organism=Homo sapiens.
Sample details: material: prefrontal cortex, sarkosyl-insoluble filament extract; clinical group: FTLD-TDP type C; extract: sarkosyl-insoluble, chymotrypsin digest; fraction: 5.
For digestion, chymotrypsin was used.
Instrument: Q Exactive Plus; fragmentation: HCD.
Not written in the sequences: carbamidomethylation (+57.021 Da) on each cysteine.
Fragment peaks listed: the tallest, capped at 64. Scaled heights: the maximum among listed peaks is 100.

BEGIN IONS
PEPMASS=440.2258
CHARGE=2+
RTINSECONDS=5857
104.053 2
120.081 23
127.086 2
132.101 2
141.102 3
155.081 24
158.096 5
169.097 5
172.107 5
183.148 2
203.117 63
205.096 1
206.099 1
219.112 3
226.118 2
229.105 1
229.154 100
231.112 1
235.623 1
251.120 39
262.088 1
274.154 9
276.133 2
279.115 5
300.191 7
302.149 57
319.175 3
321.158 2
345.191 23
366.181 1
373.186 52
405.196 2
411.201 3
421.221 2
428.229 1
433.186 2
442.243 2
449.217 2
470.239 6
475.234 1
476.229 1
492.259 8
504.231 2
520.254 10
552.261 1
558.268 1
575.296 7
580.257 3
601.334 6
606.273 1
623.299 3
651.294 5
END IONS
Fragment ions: 132.10 (y1 +L); 229.15 (y2 +P); 300.19 (y3 +A); 601.33 (y6 +PGF); 279.12 (b2 +FM); 433.19 (b4 +PG); 580.26 (b5 +F); 651.29 (b6 +A); 251.12 (a2); 405.20 (a4); 552.26 (a5); 623.30 (a6); 276.13 (internal GFA); 302.15 (internal PGF); 373.19 (internal PGFA); 470.24 (internal PGFAP); 104.05 (imm(M)); 120.08 (imm(F))
Top hit: FMPGFAPL, probability 0.99
PTMs: none
Elemental formula: C44H62N8O9S
Explained intensity: 61%
Bonds covered: 5 of 7
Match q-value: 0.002
Measured neutral mass: 878.437 Da
Order not fixed by the main ion series: F1-M2, P3-G4